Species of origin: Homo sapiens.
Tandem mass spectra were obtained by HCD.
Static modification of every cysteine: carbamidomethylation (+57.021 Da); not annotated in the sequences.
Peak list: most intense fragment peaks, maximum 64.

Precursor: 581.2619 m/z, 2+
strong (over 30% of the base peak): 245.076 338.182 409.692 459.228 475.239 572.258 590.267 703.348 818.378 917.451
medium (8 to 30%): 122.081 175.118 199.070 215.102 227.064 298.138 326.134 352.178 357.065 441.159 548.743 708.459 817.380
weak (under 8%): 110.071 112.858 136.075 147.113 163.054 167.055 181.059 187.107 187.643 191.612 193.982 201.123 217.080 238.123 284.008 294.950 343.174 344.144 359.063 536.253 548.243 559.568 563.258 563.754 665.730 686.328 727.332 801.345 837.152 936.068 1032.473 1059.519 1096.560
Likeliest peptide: EDVDLN(deam)HYR, 0.99
PTMs: deamidation on N6 | Theoretical neutral mass: 1160.5098 Da | Explained intensity: 76% | Measured neutral mass: 1160.509 Da | Order not fixed by the main ion series: none
What each peak is: y1 +R = 175.118, y2 +Y = 338.182, y3 +H = 475.239, y4 +N(deam) = 590.267, y5 +L = 703.348, y5^2+ = 352.178, y6 +D = 818.378, y6^2+ = 409.692, y7 +V = 917.451, y7^2+ = 459.228, y8 +D = 1032.473, b2 +ED = 245.076, b3 +V = 344.144, b5 +DL = 572.258, y5-17 = 686.328, y6-17 = 801.345, b2-18 = 227.064, b3-18 = 326.134, b4-18 = 441.159, a2 = 217.080, internal DV-28 = 187.107, internal DV = 215.102, immonium H = 110.071, immonium Y = 136.075